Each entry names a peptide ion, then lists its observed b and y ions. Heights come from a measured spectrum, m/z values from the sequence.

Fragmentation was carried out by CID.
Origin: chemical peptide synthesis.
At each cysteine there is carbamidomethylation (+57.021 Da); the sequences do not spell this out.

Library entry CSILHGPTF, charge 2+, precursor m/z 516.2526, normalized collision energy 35
-----
(166.086,0.17) = y1
(248.070,0.13) = b2
(267.134,0.08) = y2
(334.663,0.05) = b6++
(361.154,0.25) = b3
(364.187,0.12) = y3
(383.189,0.06) = b7++
(392.721,0.02) = y7++
(421.208,0.24) = y4
(433.713,1.00) = b8++
(436.237,0.03) = y8++
(474.238,0.10) = b4
(558.267,0.32) = y5
(611.297,0.32) = b5
(668.318,0.16) = b6
(671.351,0.45) = y6
(765.371,0.08) = b7
(784.435,0.39) = y7
(866.419,0.43) = b8
(871.467,0.07) = y8
-----

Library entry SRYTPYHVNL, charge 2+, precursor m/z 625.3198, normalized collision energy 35
-----
(244.140,0.01) = b2
(246.145,0.03) = y2
(345.213,0.03) = y3
(407.204,0.01) = b3
(453.217,1.00) = b7++
(482.272,0.08) = y4
(502.751,0.79) = b8++
(508.251,0.13) = b4
(559.773,0.52) = b9++
(742.388,0.11) = y6
(768.367,0.37) = b6
(905.426,0.24) = b7
(1004.495,0.12) = b8
(1006.499,0.02) = y8
-----

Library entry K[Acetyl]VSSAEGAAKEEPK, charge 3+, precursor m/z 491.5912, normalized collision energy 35
-----
(244.166,0.07) = y2
(270.181,0.06) = b2
(357.213,0.03) = b3
(373.208,0.01) = y3
(386.714,0.01) = y7++
(415.224,0.05) = y8++
(479.746,0.23) = y9++
(502.251,0.02) = y4
(515.264,0.03) = y10++
(550.783,0.01) = b11++
(558.780,0.07) = y11++
(602.296,1.00) = y12++
(615.304,0.06) = b12++
(630.346,0.01) = y5
(644.325,0.03) = b6
(651.830,0.08) = y13++
(663.830,0.02) = b13++
(701.383,0.03) = y6
(772.420,0.01) = y7
(829.441,0.01) = y8
-----